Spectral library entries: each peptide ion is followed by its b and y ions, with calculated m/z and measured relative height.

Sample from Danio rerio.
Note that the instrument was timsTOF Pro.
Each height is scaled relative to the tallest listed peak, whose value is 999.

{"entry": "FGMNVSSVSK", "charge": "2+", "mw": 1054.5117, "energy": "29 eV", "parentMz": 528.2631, "mass": [234.145, 333.213, 336.138, 420.245, 450.181, 507.277, 606.346, 636.281, 720.389, 723.313, 851.429, 908.451], "int": [539, 343, 239, 282, 411, 999, 545, 319, 484, 233, 141, 159], "annotation": ["y2", "y3", "b3", "y4", "b4", "y5", "y6", "b6", "y7", "b7", "y8", "y9"]}

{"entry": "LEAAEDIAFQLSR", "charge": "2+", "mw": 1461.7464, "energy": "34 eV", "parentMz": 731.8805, "mass": [243.134, 314.171, 375.235, 385.208, 503.294, 514.251, 629.278, 650.362, 721.399, 1078.553, 1088.526], "int": [123, 438, 520, 862, 616, 493, 164, 643, 999, 493, 588], "annotation": ["b2", "b3", "y3", "b4", "y4", "b5", "b6", "y5", "y6", "y9", "b10"]}

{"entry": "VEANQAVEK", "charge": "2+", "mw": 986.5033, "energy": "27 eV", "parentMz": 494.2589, "mass": [229.118, 276.155, 375.224, 446.261, 542.257, 574.320, 613.294, 688.362, 712.362, 759.400, 841.405, 888.442], "int": [749, 219, 421, 999, 312, 328, 593, 843, 250, 843, 375, 421], "annotation": ["b2", "y2", "y3", "y4", "b5", "y5", "b6", "y6", "b7", "y7", "b8", "y8"]}

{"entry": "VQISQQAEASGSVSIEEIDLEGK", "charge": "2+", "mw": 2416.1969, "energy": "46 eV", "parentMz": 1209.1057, "mass": [204.134, 228.134, 333.177, 341.218, 428.250, 446.261, 556.309, 561.288, 674.372, 684.367, 755.405, 803.415, 884.447, 932.457, 955.484, 1042.516, 1045.541, 1099.538, 1132.573, 1186.570, 1231.642, 1318.674, 1372.670, 1375.695, 1462.727, 1533.764], "int": [547, 488, 345, 226, 357, 939, 345, 999, 535, 904, 511, 357, 238, 262, 619, 500, 523, 666, 333, 131, 274, 297, 131, 262, 119, 464], "annotation": ["y2", "b2", "y3", "b3", "b4", "y4", "b5", "y5", "y6", "b6", "b7", "y7", "b8", "y8", "b9", "b10", "y9", "b11", "y10", "b12", "y11", "y12", "b14", "y13", "y14", "y15"]}

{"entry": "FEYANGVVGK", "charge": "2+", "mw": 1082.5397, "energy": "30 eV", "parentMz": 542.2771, "mass": [204.134, 277.118, 303.203, 402.271, 440.182, 459.293, 511.219, 573.336, 625.262, 644.373, 682.283, 781.352, 807.436, 880.420, 936.479, 937.441], "int": [9, 193, 385, 84, 112, 285, 39, 366, 15, 673, 18, 16, 999, 15, 160, 77], "annotation": ["y2", "b2", "y3", "y4", "b3", "y5", "b4", "y6", "b5", "y7", "b6", "b7", "y8", "b8", "y9", "b9"]}

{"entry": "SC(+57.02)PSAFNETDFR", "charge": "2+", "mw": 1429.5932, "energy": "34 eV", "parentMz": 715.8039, "mass": [248.070, 322.187, 345.123, 432.155, 437.214, 503.192, 538.262, 650.260, 667.305, 781.348, 893.346, 928.416, 994.393, 999.453, 1086.485, 1109.420, 1183.538], "int": [513, 999, 932, 878, 716, 270, 959, 175, 688, 985, 122, 999, 122, 486, 783, 122, 783], "annotation": ["b2", "y2", "b3", "b4", "y3", "b5", "y4", "b6", "y5", "y6", "b8", "y7", "b9", "y8", "y9", "b10", "y10"]}

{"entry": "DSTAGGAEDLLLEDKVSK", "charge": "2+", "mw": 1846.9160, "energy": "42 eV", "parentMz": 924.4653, "mass": [234.145, 304.114, 333.213, 375.151, 432.173, 461.308, 489.194, 560.231, 576.335, 689.274, 705.378, 804.301, 818.462, 917.385, 931.546, 1030.469, 1044.630, 1159.657, 1416.758, 1473.780], "int": [566, 313, 999, 144, 301, 313, 349, 698, 746, 325, 445, 373, 325, 842, 156, 710, 313, 265, 265, 409], "annotation": ["y2", "b3", "y3", "b4", "b5", "y4", "b6", "b7", "y5", "b8", "y6", "b9", "y7", "b10", "y8", "b11", "y9", "y10", "y13", "y14"]}

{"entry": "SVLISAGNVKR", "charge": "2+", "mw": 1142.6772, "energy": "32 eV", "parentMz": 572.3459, "mass": [300.192, 303.214, 402.282, 413.276, 500.308, 516.325, 573.347, 628.366, 644.384, 731.416, 844.500, 957.584], "int": [251, 180, 153, 137, 36, 255, 483, 36, 369, 999, 313, 176], "annotation": ["b3", "y2", "y3", "b4", "b5", "y4", "y5", "b7", "y6", "y7", "y8", "y9"]}